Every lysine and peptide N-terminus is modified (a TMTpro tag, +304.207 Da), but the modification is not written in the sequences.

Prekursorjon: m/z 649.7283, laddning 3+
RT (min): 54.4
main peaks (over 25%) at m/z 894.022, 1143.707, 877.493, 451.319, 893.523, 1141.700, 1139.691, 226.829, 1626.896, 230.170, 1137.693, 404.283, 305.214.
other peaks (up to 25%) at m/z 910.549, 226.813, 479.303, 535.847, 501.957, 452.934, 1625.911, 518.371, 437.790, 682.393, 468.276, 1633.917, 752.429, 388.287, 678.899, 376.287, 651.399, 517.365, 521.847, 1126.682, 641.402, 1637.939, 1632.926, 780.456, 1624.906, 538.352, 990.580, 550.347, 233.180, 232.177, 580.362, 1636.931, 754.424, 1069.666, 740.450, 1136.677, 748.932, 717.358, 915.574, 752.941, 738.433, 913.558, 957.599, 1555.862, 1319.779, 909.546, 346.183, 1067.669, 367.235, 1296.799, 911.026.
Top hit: YGKLPEAEK (0.99)
Modifications: only the fixed ones
Molecular formula: C71[13C]21H150N14[15N]6O24
Mass error: -1.4 ppm
Explained intensity: 20%
Backbone bonds with an ion: 6 of 8
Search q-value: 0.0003
Source protein: Chaperone protein ClpB (clpB, Q6MIV0)
Location: 499-507
Organism: Bdellovibrio bacteriovorus
Neutral mass: 1946.163 Da
Peak identities:
305.214,tag ion
451.319,y1
468.276,b1
479.303,b3(2+)
535.847,b4(2+)
580.362,y2
651.399,y3
740.450,y8(2+)
748.932,b8(2+)
877.493,y5
957.599,b3
990.580,y6

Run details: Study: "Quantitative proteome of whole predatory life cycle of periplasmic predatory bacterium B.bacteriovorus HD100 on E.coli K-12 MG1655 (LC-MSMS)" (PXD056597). Species: Bdellovibrio bacteriovorus HD100. Recorded for this sample: strain: HD100 and K-12 MG1655; material: cell pellet; genotype: wild type; medium: Ca/HEPES buffer. Protease used: trypsin. Instrument = Orbitrap Fusion Lumos.